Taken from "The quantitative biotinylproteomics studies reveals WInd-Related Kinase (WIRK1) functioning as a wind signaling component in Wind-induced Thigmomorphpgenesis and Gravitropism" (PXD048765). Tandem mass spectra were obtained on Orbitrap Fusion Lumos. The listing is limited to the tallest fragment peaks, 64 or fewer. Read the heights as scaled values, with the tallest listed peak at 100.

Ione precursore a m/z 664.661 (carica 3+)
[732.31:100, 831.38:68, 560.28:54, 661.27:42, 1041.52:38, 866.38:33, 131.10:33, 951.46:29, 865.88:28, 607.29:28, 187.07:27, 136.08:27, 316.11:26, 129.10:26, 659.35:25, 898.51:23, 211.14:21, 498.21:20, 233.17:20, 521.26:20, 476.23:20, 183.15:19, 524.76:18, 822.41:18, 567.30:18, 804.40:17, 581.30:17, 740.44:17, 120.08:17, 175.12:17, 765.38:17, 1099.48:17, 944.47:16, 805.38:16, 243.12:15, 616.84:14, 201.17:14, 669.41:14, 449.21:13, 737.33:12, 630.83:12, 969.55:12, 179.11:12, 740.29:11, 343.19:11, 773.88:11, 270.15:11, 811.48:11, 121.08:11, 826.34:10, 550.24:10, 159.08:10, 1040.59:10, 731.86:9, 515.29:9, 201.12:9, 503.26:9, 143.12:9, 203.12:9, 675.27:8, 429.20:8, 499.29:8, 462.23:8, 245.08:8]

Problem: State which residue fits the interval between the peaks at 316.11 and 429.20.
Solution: The gap comes to 113.09. The residue that fits is leucine or isoleucine (L/I), residue mass 113.08.

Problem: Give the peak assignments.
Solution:
- 175.12: y1
- 498.21: y3
- 661.27: y4
- 732.31: y5
- 831.38: y6
- 944.47: y7
- 1041.52: y8
- 521.26: y8(2+)
- 187.07: b2
- 316.11: b3
- 429.20: b4
- 822.41: b7
- 951.46: b8
- 476.23: b8(2+)
- 524.76: b9(2+)
- 581.30: b10(2+)
- 630.83: b11(2+)
- 773.88: y12-17(2+)
- 804.40: b7-18
- 805.38: b7-17
- 159.08: a2
- 183.15: PL-28 internal
- 211.14: PL internal
- 245.08: DE internal
- 499.29: ELQK internal
- 136.08: immonium Y

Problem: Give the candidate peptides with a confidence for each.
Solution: ADELQKHEPLVAYYC(+57.02)R (confidence 99%)

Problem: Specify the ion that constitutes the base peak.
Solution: For m/z 732.31, the assignment is y5: the last 5 residues (AYYCR), charge 1+.

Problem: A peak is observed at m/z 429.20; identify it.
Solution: m/z 429.20 is assigned as b4, that is, the first 4 residues (ADEL), charge 1+.